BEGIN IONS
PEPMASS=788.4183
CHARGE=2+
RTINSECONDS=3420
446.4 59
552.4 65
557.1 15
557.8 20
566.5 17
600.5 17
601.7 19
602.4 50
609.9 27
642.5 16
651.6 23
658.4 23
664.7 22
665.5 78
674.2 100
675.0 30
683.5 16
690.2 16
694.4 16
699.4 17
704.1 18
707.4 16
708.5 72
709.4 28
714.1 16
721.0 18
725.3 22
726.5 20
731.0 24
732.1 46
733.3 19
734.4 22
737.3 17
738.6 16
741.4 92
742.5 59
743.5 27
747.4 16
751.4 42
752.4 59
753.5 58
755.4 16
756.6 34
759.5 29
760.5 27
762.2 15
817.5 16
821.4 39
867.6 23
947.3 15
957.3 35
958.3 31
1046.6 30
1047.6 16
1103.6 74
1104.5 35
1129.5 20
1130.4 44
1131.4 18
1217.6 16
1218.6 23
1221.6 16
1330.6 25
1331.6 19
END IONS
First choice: IDQ[Deamidated]DGPKLFDSLVK
Match confidence: 0.85
Calculated monoisotopic mass: 1574.8192 Da | Error: +1.8 ppm | Share of listed intensity explained: 39% | Backbone bonds with an ion: 10 of 13 | Protein: Polyhydroxyalkanoate granule-associated protein GA2 (PP_5007, Q88D21) | Protein positions: 36-49 | Taxon: Pseudomonas putida | Order taken from the database: P6-K7, F9-D10, V13-K14
Peak assignments:
674.2: y12²⁺
1103.6: y10
708.5: y6
552.4: y10²⁺
446.4: y4
732.1: y13²⁺
1130.4: b10
821.4: y7
1104.5: y10+i
1046.6: y9
709.4: y6+i
609.9: y11²⁺
1330.6: b12
1218.6: y11
1331.6: b12+i
1131.4: b10+i
737.3: b7-H2O
755.4: b7
1217.6: b11
1047.6: y9+i

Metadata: This sample is of Pseudomonas putida KT2440 origin. Experimental condition: strain: KT2440; material: soluble cell lysate, Ni-Sepharose eluate; treatment: His6-PhaF bait pull-down; medium: M63 nitrogen-limited minimal medium with 15 mM sodium octanoate; time: 24 hours; extract: Ni-Sepharose affinity elution. The protease here was trypsin. Tandem mass spectra were obtained on LTQ Orbitrap Velos by means of CID fragmentation. Fragment m/z values are accurate only to about 0.5.